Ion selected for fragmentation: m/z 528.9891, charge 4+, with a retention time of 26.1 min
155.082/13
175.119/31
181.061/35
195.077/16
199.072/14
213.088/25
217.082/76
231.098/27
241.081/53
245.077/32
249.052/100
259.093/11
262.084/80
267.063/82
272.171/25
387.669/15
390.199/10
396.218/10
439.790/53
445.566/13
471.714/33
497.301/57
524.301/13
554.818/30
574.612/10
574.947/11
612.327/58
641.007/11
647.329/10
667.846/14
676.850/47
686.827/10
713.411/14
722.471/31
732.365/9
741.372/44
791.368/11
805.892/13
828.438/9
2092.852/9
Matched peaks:
175.119 → y1 +R
272.171 → y2 +P
722.471 → y6
439.790 → y7++ +R
497.301 → y8++ +D
554.818 → y9++ +D
612.327 → y10++ +D
676.850 → y11++ +E
741.372 → y12++ +E
805.892 → y13++ +E
245.077 → b2 +DE
667.846 → y11-H2O++
732.365 → y12-H2O++
217.082 → a2
231.098 → internal-EE-CO
241.081 → internal-EE-H2O
259.093 → internal-EE
Plausible peptides:
* DEEEEEEDDDRPPKKPR (confident)
Modifications: none
Molecular formula: C85H133N25O38
Monoisotopic mass: 2111.9243 Da
Explained intensity: 52%
Bond coverage: 11 of 16
Protein match: Transcription elongation factor SPT5 (SUPT5H, O00267)
Precursor neutral mass: 2111.927 Da
Residues whose order the peaks leave open: D1-E2, P12-K15

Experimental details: Sampled organism(s): Homo sapiens. Experimental condition: material: colon mucosa biopsy (sigmoid); clinical group: ulcerative colitis (non-inflamed tissue); method: nanoLC C18, Q Exactive Plus, positive DDA, label-free. Precursor fragmentation: HCD.